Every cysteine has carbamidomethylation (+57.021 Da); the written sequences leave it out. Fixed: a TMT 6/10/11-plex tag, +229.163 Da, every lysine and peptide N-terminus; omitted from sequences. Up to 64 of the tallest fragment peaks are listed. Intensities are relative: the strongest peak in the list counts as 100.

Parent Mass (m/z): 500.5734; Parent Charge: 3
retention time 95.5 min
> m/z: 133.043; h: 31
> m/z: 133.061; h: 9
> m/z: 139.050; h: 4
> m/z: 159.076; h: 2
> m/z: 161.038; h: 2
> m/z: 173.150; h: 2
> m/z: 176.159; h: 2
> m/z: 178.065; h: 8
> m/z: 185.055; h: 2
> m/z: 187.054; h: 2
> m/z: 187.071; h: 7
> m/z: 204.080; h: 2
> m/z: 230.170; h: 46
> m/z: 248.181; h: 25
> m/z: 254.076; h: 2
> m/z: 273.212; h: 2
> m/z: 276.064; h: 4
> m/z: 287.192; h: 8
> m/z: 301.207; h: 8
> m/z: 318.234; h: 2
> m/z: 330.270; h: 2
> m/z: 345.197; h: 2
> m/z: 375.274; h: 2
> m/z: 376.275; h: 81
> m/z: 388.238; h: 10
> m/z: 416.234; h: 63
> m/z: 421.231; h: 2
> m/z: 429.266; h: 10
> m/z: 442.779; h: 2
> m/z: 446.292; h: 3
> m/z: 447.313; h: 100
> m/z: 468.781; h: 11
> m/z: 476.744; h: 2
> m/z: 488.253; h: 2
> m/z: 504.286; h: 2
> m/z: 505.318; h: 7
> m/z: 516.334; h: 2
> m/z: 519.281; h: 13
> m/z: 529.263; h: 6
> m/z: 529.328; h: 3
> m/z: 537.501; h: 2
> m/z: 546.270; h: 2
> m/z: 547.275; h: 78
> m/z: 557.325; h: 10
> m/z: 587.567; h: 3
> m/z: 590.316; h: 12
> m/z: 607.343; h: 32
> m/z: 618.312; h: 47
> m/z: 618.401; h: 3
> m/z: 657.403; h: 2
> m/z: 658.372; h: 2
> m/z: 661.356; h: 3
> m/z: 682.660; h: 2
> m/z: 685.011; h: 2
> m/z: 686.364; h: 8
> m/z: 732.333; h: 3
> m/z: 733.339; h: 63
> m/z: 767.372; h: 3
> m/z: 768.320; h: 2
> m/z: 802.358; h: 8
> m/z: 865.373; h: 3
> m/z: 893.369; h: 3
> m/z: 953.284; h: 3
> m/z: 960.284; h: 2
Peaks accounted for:
y1 +K 376.275
y2 +A 447.313
y3 +C 607.343
y4 +C 767.372
b1 +G 287.192
b2 +E 416.234
b3 +M 547.275
b4 +A 618.312
b5 +D 733.339
b6 +C 893.369
y3-NH3 590.316
y5-NH3 865.373
b3-H2O 529.263
a2 388.238
a3 519.281
int. AD-CO 159.076
int. AD 187.071
int. DC 276.064
imm C(cam) 133.043
intact tag 230.170
Candidate: GEMADCCAK
Match probability: 99%
Modifications: only the fixed ones | Precursor mass error: -0.0 ppm | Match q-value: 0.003 | Taxon: Homo sapiens | Precursor neutral mass: 1498.698 Da | Residues whose order the peaks leave open: none

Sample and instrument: Organism of origin: Homo sapiens. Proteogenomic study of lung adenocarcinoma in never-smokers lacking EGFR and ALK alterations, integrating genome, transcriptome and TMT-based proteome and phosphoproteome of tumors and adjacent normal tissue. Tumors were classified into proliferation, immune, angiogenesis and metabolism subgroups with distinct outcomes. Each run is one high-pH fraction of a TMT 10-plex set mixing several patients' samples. Sample details: material: lung tissue; clinical group: never-smoker lung adenocarcinoma without EGFR or ALK alteration; extract: tryptic peptides, high-pH reversed-phase fraction, global proteome; fraction: 24. The protein sample was treated with trypsin for digestion. Instrument used: Q Exactive. Fragmentation used: HCD.